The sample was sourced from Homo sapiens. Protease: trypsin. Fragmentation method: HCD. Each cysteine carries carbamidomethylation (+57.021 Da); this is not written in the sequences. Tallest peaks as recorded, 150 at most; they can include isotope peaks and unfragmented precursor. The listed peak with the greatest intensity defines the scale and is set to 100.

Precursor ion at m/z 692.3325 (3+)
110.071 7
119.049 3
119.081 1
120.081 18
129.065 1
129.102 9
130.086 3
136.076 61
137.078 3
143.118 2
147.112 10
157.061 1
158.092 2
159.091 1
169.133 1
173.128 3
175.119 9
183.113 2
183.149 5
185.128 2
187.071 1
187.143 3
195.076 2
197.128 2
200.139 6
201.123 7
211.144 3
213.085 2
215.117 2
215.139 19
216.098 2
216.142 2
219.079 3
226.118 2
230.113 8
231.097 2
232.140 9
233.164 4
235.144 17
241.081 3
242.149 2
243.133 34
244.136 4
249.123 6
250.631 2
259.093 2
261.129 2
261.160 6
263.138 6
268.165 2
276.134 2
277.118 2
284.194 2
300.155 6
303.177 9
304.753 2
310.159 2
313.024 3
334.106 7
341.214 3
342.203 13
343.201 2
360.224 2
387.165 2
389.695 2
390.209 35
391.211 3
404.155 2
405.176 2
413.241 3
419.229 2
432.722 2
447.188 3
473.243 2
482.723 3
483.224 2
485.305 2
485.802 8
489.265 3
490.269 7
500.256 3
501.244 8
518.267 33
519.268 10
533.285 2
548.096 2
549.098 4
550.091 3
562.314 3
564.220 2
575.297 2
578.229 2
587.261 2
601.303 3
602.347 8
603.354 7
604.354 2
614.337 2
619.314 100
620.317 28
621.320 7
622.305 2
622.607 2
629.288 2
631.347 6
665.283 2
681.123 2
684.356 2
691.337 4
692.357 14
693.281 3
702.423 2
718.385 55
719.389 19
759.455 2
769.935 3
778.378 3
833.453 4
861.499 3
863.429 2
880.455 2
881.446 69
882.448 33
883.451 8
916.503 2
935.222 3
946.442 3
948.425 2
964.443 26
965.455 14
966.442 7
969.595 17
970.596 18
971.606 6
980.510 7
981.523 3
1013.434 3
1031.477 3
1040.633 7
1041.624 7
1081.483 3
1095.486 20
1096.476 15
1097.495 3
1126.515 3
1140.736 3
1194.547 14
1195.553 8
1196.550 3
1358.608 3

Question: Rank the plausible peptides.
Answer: LEGFALM(+15.99)ADMVYVTQSAGR - very strong

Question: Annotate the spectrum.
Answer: 619.31 y6, 881.45 y8, 136.08 imm Y, 718.39 y7, 390.21 y4, 243.13 b2, 882.45 y8 M+1, 620.32 y6 M+1, 964.44 b9, 1095.49 b10, 719.39 y7 M+1, 215.14 a2, 120.08 imm F, 235.14 int(VY-CO), 1194.55 b11, 303.18 y3, 232.14 y2, 175.12 y1, 230.11 int(TQ), 1195.55 b11 M+1, 501.24 y5-NH3, 883.45 y8 M+2, 621.32 y6 M+2, 980.51 y9, 334.11 int(M(+15.99)AD), 201.12 int(VT), 300.16 b3, 263.14 int(VY), 631.35 b6, 244.14 b2 M+1, 391.21 y4 M+1, 778.38 b7, 601.30 y6-H2O, 173.13 int(VT-CO), 137.08 imm Y M+1, 219.08 int(M(+15.99)A), 447.19 int(LM(+15.99)AD), 1196.55 b11 M+2, 158.09 y1-NH3, 250.63 y5-H2O^2, 863.43 y8-H2O, 216.14 a2 M+1, 185.13 int(AL), 405.18 int(EGFA), 276.13 int(GFA), 216.10 int(QS), 183.11 int(VT-H2O), 310.16 y6^2, 187.07 int(EG), 129.07 int(AG)

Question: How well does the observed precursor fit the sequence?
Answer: Calculated m/z 692.3361 implies an error of -5.1 ppm.